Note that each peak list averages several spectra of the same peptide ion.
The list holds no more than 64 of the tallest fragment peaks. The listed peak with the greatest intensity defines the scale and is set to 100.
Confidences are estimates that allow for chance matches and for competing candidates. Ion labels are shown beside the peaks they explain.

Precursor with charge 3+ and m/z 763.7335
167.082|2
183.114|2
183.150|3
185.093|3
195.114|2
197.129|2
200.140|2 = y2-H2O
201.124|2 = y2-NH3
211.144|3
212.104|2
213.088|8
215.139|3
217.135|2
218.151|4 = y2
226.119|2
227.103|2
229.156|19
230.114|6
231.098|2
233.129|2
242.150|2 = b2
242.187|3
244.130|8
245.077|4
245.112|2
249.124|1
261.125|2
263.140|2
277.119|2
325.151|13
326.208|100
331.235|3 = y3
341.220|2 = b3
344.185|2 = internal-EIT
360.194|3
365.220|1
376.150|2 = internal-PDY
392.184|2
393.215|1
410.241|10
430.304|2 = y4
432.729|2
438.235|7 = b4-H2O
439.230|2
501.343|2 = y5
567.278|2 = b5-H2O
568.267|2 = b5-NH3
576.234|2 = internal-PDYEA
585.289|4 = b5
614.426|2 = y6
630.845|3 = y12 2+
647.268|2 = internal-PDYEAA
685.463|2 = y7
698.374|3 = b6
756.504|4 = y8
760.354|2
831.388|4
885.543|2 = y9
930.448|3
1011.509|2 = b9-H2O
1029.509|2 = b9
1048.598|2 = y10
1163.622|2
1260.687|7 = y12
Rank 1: QLVDEITTEPDYEAALAVLKA
P(correct): 0.99
Other candidates: none found
Calculated mass: 2288.1788 Da; Share of listed intensity explained: 23%; Backbone bonds with an ion: 14 of 20; Source protein: Thiol peroxidase (tpx, P0A862); Stretches of unproven order: Q1-L2, D4-E5, T7-E9, P10-D11, K20-A21

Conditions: The sample analysed here came from Escherichia coli. Which fragmentation method? HCD.